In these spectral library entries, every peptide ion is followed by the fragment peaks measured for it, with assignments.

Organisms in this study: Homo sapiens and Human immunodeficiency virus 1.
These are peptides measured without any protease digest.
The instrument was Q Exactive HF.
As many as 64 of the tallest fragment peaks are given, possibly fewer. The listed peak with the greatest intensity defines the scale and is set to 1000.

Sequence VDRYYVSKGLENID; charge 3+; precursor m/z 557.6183
120.08=291
129.10=236
134.04=203 (y1+)
136.08=278 (imm(Y))
143.12=172
166.09=106
171.11=119
173.13=45
182.08=93
243.15=43
247.13=47 (y2+)
279.13=1000
293.14=41
303.14=93
311.15=39
329.10=38
371.20=37 (b3+)
399.27=39
437.08=42
455.10=487
522.28=69
529.34=69
577.37=38
669.33=160 (a5+)
682.35=70
697.33=160 (b5+)
697.39=67
704.38=210
722.39=237
757.47=37
768.40=125 (a6+)
782.49=45
787.50=346
796.40=286 (b6+)
805.52=110
807.48=566
810.48=262
817.46=65
835.48=719
848.47=54
874.54=80
879.49=49
883.43=105 (b7+)
900.46=43
930.53=137
944.44=72
947.54=101
979.56=60
1011.52=78 (b8+)
1015.58=168
1033.59=111
1049.53=50
1067.53=54
1095.58=138
1096.44=43
1112.62=283
1113.67=56
1181.63=60 (b10+)
1270.63=39
1310.67=60 (b11+)
1407.69=103 (b12-NH3+)
1424.71=510 (b12+)
1470.74=58
1509.80=117
Confidence in the match: confident

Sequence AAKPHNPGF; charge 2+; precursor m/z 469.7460
70.03=117
70.07=346 (imm(P))
72.08=131
84.04=136
84.08=468 (imm(K-NH3))
86.10=106
87.06=86 (imm(N))
88.04=32
101.07=40
102.06=62
104.07=37
110.07=284 (imm(H))
115.09=150 (a2+)
120.08=112 (imm(F))
129.07=64
129.10=1000
136.08=64
143.08=110 (b2+)
143.12=35
147.08=104
155.08=140
156.08=30
166.09=78 (y1+)
171.11=34
175.07=43
200.14=112
223.11=33 (y2+)
225.10=52
226.15=30
235.12=176
252.11=37
265.11=36
270.14=29
320.16=387 (y3+)
349.16=147 (internal-PHN)
434.20=57 (y4+)
505.29=56 (b5+)
535.07=29
571.30=41
574.31=44
602.30=51 (b6-NH3+)
604.36=47
619.33=206 (b6+)
631.33=98
640.36=39
668.31=118 (y6+)
668.35=129
701.41=40
716.38=30 (b7+)
765.41=94
767.40=61
773.40=57 (b8+)
796.41=87 (y7+)
919.45=33
921.45=37
938.48=162 (precursor+)
938.55=73
1003.11=33
1011.62=69
1020.13=37
1060.13=43
1068.64=36
1077.15=55
1389.88=47
Confidence in the match: confident

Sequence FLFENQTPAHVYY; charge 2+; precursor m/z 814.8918
120.08=1000 (imm(F))
129.10=469
136.08=278 (imm(Y))
140.12=57
166.09=31
182.08=40 (y1+)
183.15=30
184.07=36
200.14=48
211.14=35
212.10=37
213.43=133
226.15=60
233.16=896 (a2+)
235.14=30 (internal-VY-CO)
237.13=60 (internal-HV)
243.11=42 (internal-NQ)
243.13=38
244.09=38 (internal-EN)
249.12=62 (internal-FE-CO)
251.15=44
261.16=431 (b2+)
263.14=30 (internal-VY)
277.12=134 (internal-FE)
301.19=63
306.16=81 (internal-PAH)
345.14=77 (y2+)
355.07=35
377.23=40
391.16=54 (internal-FEN)
403.15=29
405.22=129 (internal-PAHV)
408.23=56 (b3+)
506.27=46
516.23=34
537.27=56 (b4+)
568.29=100 (internal-PAHVY)
571.23=31
581.27=58 (y4+)
585.25=29
684.32=51
702.33=29
748.37=30
749.36=267 (y6+)
850.41=145 (y7+)
877.42=43
969.99=65
1024.48=53
1055.01=30
1092.52=129 (y9+)
1093.03=31
1221.55=60 (y10+)
1300.63=28
1368.62=148 (y11+)
1629.59=37
1629.96=190
1634.86=100
1877.94=136
1921.94=210
1938.96=262
2048.98=131
2165.03=290
2182.05=300
2329.12=73
Confidence in the match: confident

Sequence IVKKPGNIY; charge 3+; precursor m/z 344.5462
72.08=118 (imm(V))
84.08=27 (imm(K-NH3))
86.10=1000 (imm(L/I))
91.05=30
110.07=16
119.05=60
120.08=15
123.04=30
129.10=109
136.08=833 (imm(Y))
147.04=30
157.03=13
165.05=337
169.95=35
171.95=26
182.08=421 (y1+)
185.16=490 (a2+)
187.96=123
189.96=148
191.95=34
213.16=126 (b2+)
228.17=13 (internal-VK)
249.96=16
257.20=23 (internal-KK)
263.94=52
265.93=50
269.12=30 (internal-PGN)
281.95=46
283.94=47
286.15=26
325.91=11
354.21=32
380.19=15
382.21=41 (internal-PGNI)
467.35=15
482.31=24
493.28=11
508.29=33
510.30=50
525.31=65
593.38=20
603.36=45
607.36=17
610.40=114
621.37=33
624.38=29
638.40=305
691.38=22 (y6+)
692.44=30
709.47=95 (a7+)
719.46=22 (b7-H2O+)
720.44=36 (b7-NH3+)
737.47=190 (b7+)
754.49=38
758.44=19
805.53=25
819.47=15 (y7+)
822.56=303 (a8+)
850.55=15 (b8+)
855.51=30
872.54=10
918.54=38 (y8+)
923.57=12
929.56=11
Confidence in the match: confident

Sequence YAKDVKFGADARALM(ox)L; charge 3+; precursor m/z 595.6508
129.10=643
132.10=53 (y1+)
136.08=440 (imm(Y))
200.14=49 (internal-AK)
201.12=24
207.11=240 (a2+)
215.14=33 (y2-CH4SO+)
226.12=23
226.16=36
228.17=24 (internal-VK)
235.11=96 (b2+)
246.16=26
279.14=47 (y2+)
343.20=39 (internal-KDV)
471.29=37 (internal-KDVK)
478.23=111 (b4+)
542.33=27
577.30=93 (b5+)
600.35=32
618.36=28
626.40=86 (y6-CH4SO+)
690.40=139 (y6+)
705.39=54 (b6+)
741.43=45 (y7-CH4SO+)
805.42=111 (y7+)
824.47=34 (a7+)
834.45=49 (b7-H2O+)
852.46=78 (b7+)
861.45=26
869.48=108 (y9-CH4SO+)
876.46=62 (y8+)
933.48=252 (y9+)
979.52=36
1016.55=88 (y10-CH4SO+)
1080.55=173 (y10+)
1095.55=63 (b10+)
1144.65=45 (y11-CH4SO+)
1208.65=119 (y11+)
1243.71=60 (y12-CH4SO+)
1272.71=28
1291.65=29
1307.72=128 (y12+)
1355.74=25
1358.74=99 (y13-CH4SO+)
1402.72=34
1419.74=120
1422.74=223 (y13+)
1469.81=46
1478.81=46 (a14+)
1486.84=292 (y14-CH4SO+)
1490.78=79
1506.81=221 (b14+)
1533.81=68 (y14-NH3+)
1550.84=618 (y14+)
1557.88=159 (y15-CH4SO+)
1589.84=56 (b15-CH4SO+)
1607.85=31
1621.88=303 (y15+)
1653.84=428 (b15+)
1671.85=111
1680.90=151
1720.94=618
1766.92=59
1784.94=1000 (precursor+)
Confidence in the match: confident

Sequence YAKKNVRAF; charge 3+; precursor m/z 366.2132
79.02=37
84.08=369 (imm(K-NH3))
86.10=65
104.07=43
107.05=23
110.07=100
119.05=52
120.08=142 (imm(F))
129.10=417
136.08=1000 (imm(Y))
140.12=33
155.12=20
165.05=21
166.09=45 (y1+)
181.10=32
182.08=24
183.11=30
200.14=90 (internal-AK)
207.11=102 (a2+)
216.98=18
220.13=43
234.12=21
235.11=24 (b2+)
243.15=23
251.15=18
299.49=21
311.14=20
331.10=36
347.22=19
393.22=69 (y3+)
400.24=42
468.24=24
492.29=108 (y4+)
522.27=31
523.27=48
588.31=21 (b5-NH3+)
606.33=150 (y5+)
610.30=35
629.34=29
631.28=32
649.29=41
695.43=33
714.44=63
717.40=42 (y6-NH3+)
729.35=61
731.46=52
734.43=347 (y6+)
747.36=34
786.49=83
843.48=20 (b7-NH3+)
845.50=83 (y7-NH3+)
857.49=27
862.52=219 (y7+)
904.53=22
916.53=120 (y8-NH3+)
932.53=52
933.56=746 (y8+)
945.56=62
948.46=52
949.55=248
1051.60=137
1059.52=112
1079.59=195
1096.62=486 (precursor+)
Confidence in the match: confident